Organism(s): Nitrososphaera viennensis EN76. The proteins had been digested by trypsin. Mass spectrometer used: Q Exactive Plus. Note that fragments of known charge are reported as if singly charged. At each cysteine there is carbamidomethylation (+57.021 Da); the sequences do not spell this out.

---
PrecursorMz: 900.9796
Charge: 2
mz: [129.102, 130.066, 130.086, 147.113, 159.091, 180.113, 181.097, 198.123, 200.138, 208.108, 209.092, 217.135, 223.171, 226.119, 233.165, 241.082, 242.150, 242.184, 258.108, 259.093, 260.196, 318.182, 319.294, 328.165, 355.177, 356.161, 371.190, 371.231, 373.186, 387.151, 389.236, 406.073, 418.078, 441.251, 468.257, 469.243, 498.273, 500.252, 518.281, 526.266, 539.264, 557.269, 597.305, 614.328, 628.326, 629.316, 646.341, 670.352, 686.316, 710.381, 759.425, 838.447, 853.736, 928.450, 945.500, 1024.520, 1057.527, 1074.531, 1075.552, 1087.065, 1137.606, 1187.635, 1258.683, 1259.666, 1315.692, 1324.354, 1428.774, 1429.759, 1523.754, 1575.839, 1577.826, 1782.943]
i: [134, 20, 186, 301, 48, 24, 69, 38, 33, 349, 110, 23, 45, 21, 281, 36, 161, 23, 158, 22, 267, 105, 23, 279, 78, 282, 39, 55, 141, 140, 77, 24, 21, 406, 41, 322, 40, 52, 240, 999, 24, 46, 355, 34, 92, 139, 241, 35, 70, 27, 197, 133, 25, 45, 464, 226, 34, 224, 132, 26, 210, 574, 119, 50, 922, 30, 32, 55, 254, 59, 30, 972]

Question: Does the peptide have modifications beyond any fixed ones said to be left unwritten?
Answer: None.

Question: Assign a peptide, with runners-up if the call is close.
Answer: QPFLGALEWIQEEIK
Confidence in the match: 99%

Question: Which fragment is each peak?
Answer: b5-NH3 (526.266); y11 (1315.692); y9 (1187.635); y7 (945.500); b6-NH3 (597.305); b2-H2O (208.108); b4-NH3 (469.243); y1 (147.113); b3-NH3 (356.161); y2 (260.196); b13-H2O (1523.754); y5 (646.341); y4 (518.281); b9-H2O (1024.520); y8 (1074.531); b10-H2O (1137.606); y6 (759.425); y1-NH3 (130.086); internal IQ (242.150); internal QE (258.108); b3 (373.186); internal QEE (387.151); y5-NH3 (629.316); y1-H2O (129.102); b8-H2O (838.447); y10 (1258.683); b2-NH3 (209.092); internal FLG (318.182); y5-H2O (628.326); b3-H2O (355.177); y3 (389.236); y13 (1575.839); y3-H2O (371.231); internal ALEW (500.252); Imm-W (159.091); internal EWIQ (557.269); b4-H2O (468.257); internal IQE (371.190); a2 (198.123); internal EE-H2O (241.082); y8-NH3 (1057.527); b6 (614.328); y12 (1428.774); b7-NH3 (710.381); y2-H2O (242.184); internal EE (259.093); b2 (226.119)

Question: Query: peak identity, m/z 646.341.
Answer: m/z 646.341 is y5: the last 5 residues (QEEIK), charge 1+.

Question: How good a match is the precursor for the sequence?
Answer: The computed m/z is 900.9802; the error is therefore -0.6 ppm.

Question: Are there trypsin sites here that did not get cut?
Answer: None were missed.

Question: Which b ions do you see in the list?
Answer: b2, b3 and b6.